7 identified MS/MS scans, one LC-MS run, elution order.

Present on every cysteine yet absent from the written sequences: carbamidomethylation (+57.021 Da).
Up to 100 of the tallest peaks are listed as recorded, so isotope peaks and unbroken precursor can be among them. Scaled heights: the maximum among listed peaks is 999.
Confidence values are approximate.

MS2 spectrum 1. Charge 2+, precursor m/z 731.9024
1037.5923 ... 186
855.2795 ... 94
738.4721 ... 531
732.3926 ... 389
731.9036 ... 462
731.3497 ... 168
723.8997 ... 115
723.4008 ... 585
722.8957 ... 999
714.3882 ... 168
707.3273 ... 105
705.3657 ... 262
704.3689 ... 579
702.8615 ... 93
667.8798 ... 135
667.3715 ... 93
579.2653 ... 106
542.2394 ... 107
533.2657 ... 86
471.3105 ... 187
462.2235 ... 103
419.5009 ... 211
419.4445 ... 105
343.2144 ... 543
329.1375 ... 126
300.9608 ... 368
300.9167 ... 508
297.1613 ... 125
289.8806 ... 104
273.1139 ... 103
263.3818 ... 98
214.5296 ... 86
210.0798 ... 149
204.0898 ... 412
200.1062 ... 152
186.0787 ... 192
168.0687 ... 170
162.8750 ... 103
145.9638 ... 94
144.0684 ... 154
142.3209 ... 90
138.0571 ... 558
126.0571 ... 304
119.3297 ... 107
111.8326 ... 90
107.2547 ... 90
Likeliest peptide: EPAQGNQPAVKPAR
Est. probability: 0.90
Modifications: none
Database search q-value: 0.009
Fragment ions: 297.1613 internal PAQ | 343.2144 y(3) | 471.3105 y(4) | 579.2653 b(6)-H2O | 667.3715 y(13)++ | 707.3273 b(7)-H2O | 722.8957 precursor-H2O++ | 723.4008 precursor-H2O++ 13C | 723.8997 precursor-H2O++ 13C2 | 731.9036 precursor++ | 738.4721 y(7) | 1037.5923 y(10)

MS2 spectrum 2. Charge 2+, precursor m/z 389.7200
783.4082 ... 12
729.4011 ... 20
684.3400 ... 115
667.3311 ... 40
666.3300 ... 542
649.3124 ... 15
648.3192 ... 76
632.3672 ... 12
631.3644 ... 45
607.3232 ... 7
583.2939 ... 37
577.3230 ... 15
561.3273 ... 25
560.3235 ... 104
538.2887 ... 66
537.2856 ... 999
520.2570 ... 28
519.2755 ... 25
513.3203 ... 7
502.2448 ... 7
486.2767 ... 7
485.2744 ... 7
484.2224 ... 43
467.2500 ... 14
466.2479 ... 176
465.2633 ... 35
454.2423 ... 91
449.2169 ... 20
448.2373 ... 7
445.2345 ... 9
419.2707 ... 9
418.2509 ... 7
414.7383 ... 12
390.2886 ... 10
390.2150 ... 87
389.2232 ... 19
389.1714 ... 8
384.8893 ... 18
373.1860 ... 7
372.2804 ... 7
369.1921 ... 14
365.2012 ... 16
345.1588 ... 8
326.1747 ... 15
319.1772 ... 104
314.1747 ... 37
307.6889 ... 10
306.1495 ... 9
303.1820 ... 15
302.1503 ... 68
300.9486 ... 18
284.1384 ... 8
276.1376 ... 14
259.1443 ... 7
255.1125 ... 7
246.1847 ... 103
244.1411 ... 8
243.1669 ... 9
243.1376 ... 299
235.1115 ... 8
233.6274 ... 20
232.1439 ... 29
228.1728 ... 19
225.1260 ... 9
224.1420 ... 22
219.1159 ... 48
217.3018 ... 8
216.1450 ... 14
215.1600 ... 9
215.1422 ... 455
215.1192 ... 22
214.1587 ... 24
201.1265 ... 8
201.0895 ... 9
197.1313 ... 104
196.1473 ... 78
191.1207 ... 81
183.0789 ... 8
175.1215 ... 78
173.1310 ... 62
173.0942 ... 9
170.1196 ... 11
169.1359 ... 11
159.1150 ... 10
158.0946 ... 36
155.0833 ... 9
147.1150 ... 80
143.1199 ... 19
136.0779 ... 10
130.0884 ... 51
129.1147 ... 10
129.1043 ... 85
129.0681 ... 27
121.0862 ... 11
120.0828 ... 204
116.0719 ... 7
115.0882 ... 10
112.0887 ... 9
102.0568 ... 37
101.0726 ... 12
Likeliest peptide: FAGISQR
Est. probability: 0.90
Modifications: none
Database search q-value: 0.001
Fragment ions: 101.0726 imm. Q | 112.0887 imm. R-NH3 | 120.0828 imm. F | 121.0862 imm. F 13C | 129.1147 imm. R | 158.0946 y(1)-NH3 | 175.1215 y(1) | 191.1207 a(2) | 219.1159 b(2) | 276.1376 b(3) | 303.1820 y(2) | 373.1860 y(3)-NH3 | 560.3235 y(5) | 561.3273 y(5) 13C | 631.3644 y(6) | 632.3672 y(6) 13C

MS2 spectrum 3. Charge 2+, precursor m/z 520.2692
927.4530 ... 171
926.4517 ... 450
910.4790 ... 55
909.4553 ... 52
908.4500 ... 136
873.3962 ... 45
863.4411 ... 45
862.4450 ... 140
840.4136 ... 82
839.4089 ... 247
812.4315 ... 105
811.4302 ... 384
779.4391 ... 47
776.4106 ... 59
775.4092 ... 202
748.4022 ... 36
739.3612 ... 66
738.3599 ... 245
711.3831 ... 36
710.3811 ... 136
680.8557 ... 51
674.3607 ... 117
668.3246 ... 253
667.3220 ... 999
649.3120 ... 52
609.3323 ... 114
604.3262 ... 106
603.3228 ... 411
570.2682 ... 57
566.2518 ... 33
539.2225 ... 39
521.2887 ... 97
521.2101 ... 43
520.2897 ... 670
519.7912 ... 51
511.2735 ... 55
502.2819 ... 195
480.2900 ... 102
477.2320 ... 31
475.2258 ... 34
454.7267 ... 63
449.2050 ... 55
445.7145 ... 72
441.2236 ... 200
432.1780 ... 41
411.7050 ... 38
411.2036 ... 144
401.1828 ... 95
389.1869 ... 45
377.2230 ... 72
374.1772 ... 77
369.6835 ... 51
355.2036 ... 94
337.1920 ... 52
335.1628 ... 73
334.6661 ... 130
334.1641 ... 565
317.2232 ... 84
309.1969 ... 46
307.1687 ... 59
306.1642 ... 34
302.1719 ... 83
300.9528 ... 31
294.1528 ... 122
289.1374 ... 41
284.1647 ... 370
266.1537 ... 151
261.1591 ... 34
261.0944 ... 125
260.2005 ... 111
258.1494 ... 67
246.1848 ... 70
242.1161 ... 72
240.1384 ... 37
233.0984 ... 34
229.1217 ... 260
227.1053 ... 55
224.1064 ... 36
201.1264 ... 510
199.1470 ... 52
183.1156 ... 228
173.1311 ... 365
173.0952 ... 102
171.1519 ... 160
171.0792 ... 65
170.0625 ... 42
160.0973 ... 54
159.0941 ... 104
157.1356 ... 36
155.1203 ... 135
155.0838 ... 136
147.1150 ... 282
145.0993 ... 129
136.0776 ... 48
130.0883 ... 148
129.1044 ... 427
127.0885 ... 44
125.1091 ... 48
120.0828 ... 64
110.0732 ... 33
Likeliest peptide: LSTAPEFM[Oxidation]K
Est. probability: 0.99
Modifications: oxidation on M8
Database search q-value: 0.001
Fragment ions: 120.0828 imm. F | 129.1044 y(1)-H2O | 130.0883 y(1)-NH3 | 145.0993 internal TA-CO | 147.1150 y(1) | 155.0838 internal TA-H2O | 173.0952 internal TA | 173.1311 a(2) | 183.1156 b(2)-H2O | 201.1264 b(2) | 227.1053 internal PE | 284.1647 b(3)-H2O | 294.1528 y(2) | 302.1719 b(3) | 334.1641 y(5)++ | 334.6661 y(5)++ 13C | 355.2036 b(4)-H2O | 369.6835 y(6)++ | 374.1772 internal PEF | 377.2230 y(3)-CH4SO | 411.2036 y(7)-H2O++ | 411.7050 y(7)-H2O++ 13C | 441.2236 y(3) | 521.2101 internal PEFM[Oxidation] | 570.2682 y(4) | 603.3228 y(5)-CH4SO | 604.3262 y(5)-CH4SO 13C | 649.3120 y(5)-H2O | 667.3220 y(5) | 668.3246 y(5) 13C | 674.3607 y(6)-CH4SO | 738.3599 y(6) | 739.3612 y(6) 13C | 775.4092 y(7)-CH4SO | 776.4106 y(7)-CH4SO 13C | 839.4089 y(7) | 840.4136 y(7) 13C | 862.4450 y(8)-CH4SO | 863.4411 y(8)-CH4SO 13C

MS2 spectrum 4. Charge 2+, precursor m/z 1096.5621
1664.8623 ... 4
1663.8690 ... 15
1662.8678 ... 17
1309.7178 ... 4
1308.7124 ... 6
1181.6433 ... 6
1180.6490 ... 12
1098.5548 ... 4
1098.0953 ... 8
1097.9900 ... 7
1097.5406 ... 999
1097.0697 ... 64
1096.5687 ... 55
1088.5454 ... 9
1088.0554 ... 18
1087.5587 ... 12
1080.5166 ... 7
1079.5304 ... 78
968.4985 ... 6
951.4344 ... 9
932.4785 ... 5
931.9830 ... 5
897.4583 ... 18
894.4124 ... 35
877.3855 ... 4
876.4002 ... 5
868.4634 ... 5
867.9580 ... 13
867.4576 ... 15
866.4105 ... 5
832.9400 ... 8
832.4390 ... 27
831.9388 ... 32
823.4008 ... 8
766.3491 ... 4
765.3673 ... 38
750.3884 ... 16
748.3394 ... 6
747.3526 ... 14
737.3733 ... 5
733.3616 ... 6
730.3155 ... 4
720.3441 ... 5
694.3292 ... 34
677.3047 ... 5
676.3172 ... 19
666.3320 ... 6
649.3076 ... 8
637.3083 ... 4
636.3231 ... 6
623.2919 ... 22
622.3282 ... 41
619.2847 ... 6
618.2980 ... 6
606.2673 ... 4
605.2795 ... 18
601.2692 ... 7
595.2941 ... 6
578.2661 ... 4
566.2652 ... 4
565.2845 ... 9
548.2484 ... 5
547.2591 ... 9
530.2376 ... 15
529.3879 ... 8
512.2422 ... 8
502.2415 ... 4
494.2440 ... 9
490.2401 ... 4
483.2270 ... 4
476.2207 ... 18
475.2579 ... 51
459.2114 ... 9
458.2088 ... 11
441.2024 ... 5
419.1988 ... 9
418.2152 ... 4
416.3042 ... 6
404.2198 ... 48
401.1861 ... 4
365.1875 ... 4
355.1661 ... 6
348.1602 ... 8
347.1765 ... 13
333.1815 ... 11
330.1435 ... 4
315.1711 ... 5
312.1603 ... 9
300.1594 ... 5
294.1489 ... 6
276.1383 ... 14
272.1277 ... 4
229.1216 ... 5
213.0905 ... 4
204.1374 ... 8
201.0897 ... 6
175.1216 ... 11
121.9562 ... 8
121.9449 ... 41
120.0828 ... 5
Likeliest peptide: ETVEAPEQQGTTNYDILKR
Est. probability: 0.99
Modifications: none
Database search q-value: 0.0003
Fragment ions: 175.1216 y(1) | 213.0905 b(2)-H2O | 312.1603 b(3)-H2O | 416.3042 y(3) | 441.2024 b(4)-H2O | 512.2422 b(5)-H2O | 529.3879 y(4) | 831.9388 y(14)++ | 832.4390 y(14)++ 13C | 832.9400 y(14)++ 13C2 | 867.4576 y(15)++ | 867.9580 y(15)++ 13C | 868.4634 y(15)++ 13C2 | 931.9830 y(16)++ | 932.4785 y(16)++ 13C | 1087.5587 precursor-H2O++ | 1088.0554 precursor-NH3++ | 1096.5687 precursor++ | 1097.0697 precursor++ 13C | 1180.6490 y(10) | 1181.6433 y(10) 13C | 1308.7124 y(11) | 1309.7178 y(11) 13C | 1662.8678 y(14) | 1663.8690 y(14) 13C | 1664.8623 y(14) 13C2

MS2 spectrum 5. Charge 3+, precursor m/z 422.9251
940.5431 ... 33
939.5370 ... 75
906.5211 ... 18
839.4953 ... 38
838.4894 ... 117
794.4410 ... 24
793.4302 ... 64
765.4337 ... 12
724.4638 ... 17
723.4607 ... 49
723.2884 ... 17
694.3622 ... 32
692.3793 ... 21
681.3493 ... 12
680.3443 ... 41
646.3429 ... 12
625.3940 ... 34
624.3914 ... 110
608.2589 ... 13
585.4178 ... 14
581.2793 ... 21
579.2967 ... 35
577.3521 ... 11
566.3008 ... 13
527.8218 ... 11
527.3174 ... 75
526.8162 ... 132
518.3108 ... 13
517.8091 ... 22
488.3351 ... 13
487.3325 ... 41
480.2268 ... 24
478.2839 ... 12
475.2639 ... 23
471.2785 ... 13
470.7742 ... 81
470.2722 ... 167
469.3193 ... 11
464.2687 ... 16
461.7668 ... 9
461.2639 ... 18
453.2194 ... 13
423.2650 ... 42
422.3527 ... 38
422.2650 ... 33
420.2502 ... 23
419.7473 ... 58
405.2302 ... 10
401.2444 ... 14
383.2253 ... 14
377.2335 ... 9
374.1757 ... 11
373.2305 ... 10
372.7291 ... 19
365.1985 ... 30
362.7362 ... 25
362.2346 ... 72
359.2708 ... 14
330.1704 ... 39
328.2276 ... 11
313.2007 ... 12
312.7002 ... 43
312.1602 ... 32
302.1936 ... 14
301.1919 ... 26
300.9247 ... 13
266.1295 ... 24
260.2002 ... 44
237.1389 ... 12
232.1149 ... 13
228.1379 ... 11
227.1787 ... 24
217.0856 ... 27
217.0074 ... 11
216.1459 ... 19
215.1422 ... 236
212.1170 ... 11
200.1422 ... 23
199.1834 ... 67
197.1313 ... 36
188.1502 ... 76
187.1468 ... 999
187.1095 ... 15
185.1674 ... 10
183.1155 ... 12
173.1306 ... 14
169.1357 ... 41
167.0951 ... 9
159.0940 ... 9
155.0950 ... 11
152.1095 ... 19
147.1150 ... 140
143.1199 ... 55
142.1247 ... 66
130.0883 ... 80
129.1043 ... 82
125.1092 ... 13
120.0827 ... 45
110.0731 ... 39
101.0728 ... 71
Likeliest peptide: TLLTDVHQVIK
Est. probability: 0.99
Modifications: none
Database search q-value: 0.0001
Fragment ions: 101.0728 imm. Q | 110.0731 imm. H | 129.1043 y(1)-H2O | 130.0883 y(1)-NH3 | 147.1150 y(1) | 187.1468 a(2) | 188.1502 a(2) 13C | 197.1313 b(2)-H2O | 199.1834 internal LL-CO | 200.1422 internal QV-CO | 215.1422 b(2) | 216.1459 b(2) 13C | 217.0856 internal TD | 227.1787 internal LL | 228.1379 internal QV | 237.1389 internal VH | 260.2002 y(2) | 266.1295 internal HQ | 312.1602 internal LTD-H2O | 312.7002 y(5)++ | 313.2007 y(5)++ 13C | 328.2276 b(3) | 330.1704 internal LTD | 359.2708 y(3) | 362.2346 y(6)++ | 362.7362 y(6)++ 13C | 365.1985 internal VHQ | 419.7473 y(7)++ | 420.2502 y(7)++ 13C | 461.2639 y(8)-H2O++ | 461.7668 y(8)-H2O++ 13C | 464.2687 internal VHQV | 469.3193 y(4)-H2O | 470.2722 y(8)++ | 470.7742 y(8)++ 13C | 471.2785 y(8)++ 13C2 | 478.2839 internal HQVI | 480.2268 internal DVHQ | 487.3325 y(4) | 488.3351 y(4) 13C | 517.8091 y(9)-H2O++ | 518.3108 y(9)-H2O++ 13C | 526.8162 y(9)++ | 527.3174 y(9)++ 13C | 527.8218 y(9)++ 13C2 | 624.3914 y(5) | 625.3940 y(5) 13C | 723.4607 y(6) | 724.4638 y(6) 13C | 838.4894 y(7) | 839.4953 y(7) 13C | 939.5370 y(8) | 940.5431 y(8) 13C

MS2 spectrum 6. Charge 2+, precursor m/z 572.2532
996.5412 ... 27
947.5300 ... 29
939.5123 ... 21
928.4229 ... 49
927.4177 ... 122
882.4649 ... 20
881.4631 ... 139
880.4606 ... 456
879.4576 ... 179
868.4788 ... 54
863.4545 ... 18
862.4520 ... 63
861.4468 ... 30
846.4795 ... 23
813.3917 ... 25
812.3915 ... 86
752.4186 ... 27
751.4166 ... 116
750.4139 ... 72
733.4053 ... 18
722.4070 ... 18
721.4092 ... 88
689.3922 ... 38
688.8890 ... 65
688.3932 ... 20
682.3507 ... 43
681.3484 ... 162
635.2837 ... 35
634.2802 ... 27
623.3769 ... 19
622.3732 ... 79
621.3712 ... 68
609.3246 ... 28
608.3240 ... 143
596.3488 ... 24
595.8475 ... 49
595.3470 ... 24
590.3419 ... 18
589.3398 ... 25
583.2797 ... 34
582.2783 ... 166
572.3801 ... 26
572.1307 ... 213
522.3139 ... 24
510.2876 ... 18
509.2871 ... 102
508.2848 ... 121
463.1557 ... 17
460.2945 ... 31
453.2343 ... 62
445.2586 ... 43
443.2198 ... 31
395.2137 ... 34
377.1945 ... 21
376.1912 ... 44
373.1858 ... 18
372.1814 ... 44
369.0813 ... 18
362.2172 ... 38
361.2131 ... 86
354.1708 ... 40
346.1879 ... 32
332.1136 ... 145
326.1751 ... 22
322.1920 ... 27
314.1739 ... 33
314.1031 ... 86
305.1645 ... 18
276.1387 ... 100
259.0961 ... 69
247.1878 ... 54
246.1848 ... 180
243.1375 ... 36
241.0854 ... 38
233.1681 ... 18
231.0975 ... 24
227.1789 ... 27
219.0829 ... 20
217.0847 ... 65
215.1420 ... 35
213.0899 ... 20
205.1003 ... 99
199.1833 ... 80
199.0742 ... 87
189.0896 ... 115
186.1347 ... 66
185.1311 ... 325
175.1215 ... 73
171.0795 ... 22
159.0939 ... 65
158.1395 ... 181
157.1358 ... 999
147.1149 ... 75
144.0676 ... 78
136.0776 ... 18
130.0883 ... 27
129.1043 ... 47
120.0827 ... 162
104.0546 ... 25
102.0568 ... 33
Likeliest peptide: DTDMVEMFR
Est. probability: 0.99
Modifications: none
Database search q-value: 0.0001
Fragment ions: 102.0568 imm. E | 104.0546 imm. M | 120.0827 imm. F | 175.1215 y(1) | 189.0896 a(2) | 199.0742 b(2)-H2O | 217.0847 b(2) | 305.1645 y(2)-NH3 | 314.1031 b(3)-H2O | 322.1920 y(2) | 332.1136 b(3) | 453.2343 y(3) | 463.1557 b(4) | 582.2783 y(4) | 583.2797 y(4) 13C | 681.3484 y(5) | 682.3507 y(5) 13C | 812.3915 y(6) | 813.3917 y(6) 13C | 927.4177 y(7) | 928.4229 y(7) 13C

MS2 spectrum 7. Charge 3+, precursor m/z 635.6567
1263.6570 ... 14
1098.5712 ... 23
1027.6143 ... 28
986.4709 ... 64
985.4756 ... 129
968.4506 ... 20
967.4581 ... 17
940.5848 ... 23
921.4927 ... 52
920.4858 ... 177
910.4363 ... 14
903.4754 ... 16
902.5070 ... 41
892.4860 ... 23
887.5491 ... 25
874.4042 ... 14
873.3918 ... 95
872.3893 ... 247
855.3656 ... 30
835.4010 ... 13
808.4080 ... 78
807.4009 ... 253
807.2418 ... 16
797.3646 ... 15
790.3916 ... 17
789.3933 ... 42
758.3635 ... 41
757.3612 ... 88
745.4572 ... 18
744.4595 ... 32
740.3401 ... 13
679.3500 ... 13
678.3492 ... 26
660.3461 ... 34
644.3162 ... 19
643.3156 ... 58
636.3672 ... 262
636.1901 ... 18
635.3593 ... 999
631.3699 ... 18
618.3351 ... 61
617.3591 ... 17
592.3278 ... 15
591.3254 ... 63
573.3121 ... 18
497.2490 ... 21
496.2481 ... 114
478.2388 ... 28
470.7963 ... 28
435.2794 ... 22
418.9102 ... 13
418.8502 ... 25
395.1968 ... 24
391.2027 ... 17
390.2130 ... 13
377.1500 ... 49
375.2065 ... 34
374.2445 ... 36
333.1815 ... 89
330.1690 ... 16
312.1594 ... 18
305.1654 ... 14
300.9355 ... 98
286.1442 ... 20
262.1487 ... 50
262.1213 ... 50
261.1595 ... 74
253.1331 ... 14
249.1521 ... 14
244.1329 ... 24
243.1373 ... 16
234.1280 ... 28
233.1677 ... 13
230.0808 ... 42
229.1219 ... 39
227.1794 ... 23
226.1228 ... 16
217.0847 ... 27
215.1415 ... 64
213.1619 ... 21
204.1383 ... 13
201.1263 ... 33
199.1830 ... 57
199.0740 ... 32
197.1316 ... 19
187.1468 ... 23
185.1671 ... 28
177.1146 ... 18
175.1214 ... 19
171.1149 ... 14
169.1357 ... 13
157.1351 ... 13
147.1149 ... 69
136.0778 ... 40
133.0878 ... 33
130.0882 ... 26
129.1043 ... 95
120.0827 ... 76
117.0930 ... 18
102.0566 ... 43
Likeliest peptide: KFDSLSELLDNFYADK
Est. probability: 0.99
Modifications: none
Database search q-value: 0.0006
Fragment ions: 102.0566 imm. E | 120.0827 imm. F | 129.1043 y(1)-H2O | 130.0882 y(1)-NH3 | 136.0778 imm. Y | 147.1149 y(1) | 199.0740 internal SE-H2O | 199.1830 internal LL-CO | 201.1263 internal SL | 215.1415 internal EL-CO | 217.0847 internal SE | 227.1794 internal LL | 229.1219 internal LD | 230.0808 internal DN | 234.1280 internal NF-CO | 243.1373 internal EL | 244.1329 y(2)-H2O | 262.1213 internal NF | 312.1594 internal LSE-H2O | 330.1690 internal LSE | 333.1815 y(3) | 377.1500 internal DNF | 391.2027 b(3) | 395.1968 b(7)-H2O++ | 478.2388 b(4) | 496.2481 y(4) | 497.2490 y(4) 13C | 573.3121 b(5)-H2O | 591.3254 b(5) | 592.3278 b(5) 13C | 643.3156 y(5) | 644.3162 y(5) 13C | 660.3461 b(6)-H2O | 678.3492 b(6) | 679.3500 b(6) 13C | 740.3401 y(6)-NH3 | 757.3612 y(6) | 758.3635 y(6) 13C | 789.3933 b(7)-H2O | 790.3916 b(7)-H2O 13C | 807.4009 b(7) | 808.4080 b(7) 13C | 855.3656 y(7)-NH3 | 872.3893 y(7) | 873.3918 y(7) 13C | 892.4860 a(8) | 920.4858 b(8) | 921.4927 b(8) 13C | 967.4581 y(8)-H2O | 968.4506 y(8)-NH3 | 985.4756 y(8) | 986.4709 y(8) 13C | 1098.5712 y(9)

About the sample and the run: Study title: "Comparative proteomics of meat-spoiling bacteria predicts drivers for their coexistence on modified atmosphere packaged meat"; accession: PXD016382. Sample conditions: material: bacterial cells; medium: meat simulation medium; time: exponential growth phase. Proteolysis was carried out with trypsin. Acquisition details: instrument Q Exactive HF-X, fragmentation HCD.